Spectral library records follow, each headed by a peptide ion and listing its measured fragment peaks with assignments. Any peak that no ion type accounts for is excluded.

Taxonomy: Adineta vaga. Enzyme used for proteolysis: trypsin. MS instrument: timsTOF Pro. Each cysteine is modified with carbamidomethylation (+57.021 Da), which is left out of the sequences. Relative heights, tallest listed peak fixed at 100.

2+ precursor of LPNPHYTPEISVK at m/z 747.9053
```
307.173 -> I=1 b3-H2O
325.186 -> I=2 b3
446.299 -> I=2 y4
559.300 -> I=3 b5
616.315 -> I=3 b11-H2O^2
642.832 -> I=2 y11^2
672.401 -> I=5 y6
691.363 -> I=10 y12^2
738.902 -> I=9 precursor-H2O^2
773.442 -> I=5 y7
795.417 -> I=5 a7
823.418 -> I=4 b7
936.506 -> I=3 y8
1049.506 -> I=5 b9
1073.561 -> I=3 y9
1162.593 -> I=2 b10
1170.621 -> I=17 y10
1249.629 -> I=5 b11
1284.668 -> I=2 y11
1494.804 -> I=100 precursor
```
ID confidence: confident

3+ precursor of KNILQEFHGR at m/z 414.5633
```
226.119 -> I=14 b2-NH3
232.139 -> I=11 y2
356.233 -> I=34 b3
369.196 -> I=70 y3
452.284 -> I=39 b4-NH3
469.318 -> I=10 b4
499.249 -> I=9 y4-NH3
516.269 -> I=98 y4
597.369 -> I=13 b5
627.309 -> I=47 y5-H2O
645.311 -> I=100 y5
726.410 -> I=10 b6
756.347 -> I=49 y6-NH3
773.367 -> I=63 y6
```
ID confidence: confident

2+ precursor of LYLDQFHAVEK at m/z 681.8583
```
249.161 -> I=19 a2
356.173 -> I=7 internal-FHA
375.225 -> I=6 y3
390.238 -> I=4 b3
392.182 -> I=3 internal-YLD
437.217 -> I=3 internal-HAVE
446.263 -> I=10 y4
487.241 -> I=7 y8^2
505.269 -> I=4 b4
528.219 -> I=5 internal-DQFH
583.322 -> I=18 y5
672.848 -> I=4 precursor-H2O^2
730.392 -> I=25 y6
780.395 -> I=3 b6
858.449 -> I=23 y7
973.475 -> I=61 y8
1068.548 -> I=4 y9-H2O
1086.561 -> I=100 y9
1216.604 -> I=8 b10
1249.624 -> I=42 y10
1362.711 -> I=55 precursor
```
ID confidence: confident

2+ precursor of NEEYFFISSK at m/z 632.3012
```
216.099 -> I=10 a2
226.085 -> I=11 b2-H2O
321.176 -> I=29 y3
356.110 -> I=11 b3-NH3
373.134 -> I=29 b3
434.262 -> I=41 y4
440.181 -> I=14 internal-EYF
581.331 -> I=78 y5
587.255 -> I=12 internal-EYFF
728.399 -> I=92 y6
891.461 -> I=100 y7
1002.491 -> I=8 y8-H2O
1020.505 -> I=96 y8
```
ID confidence: confident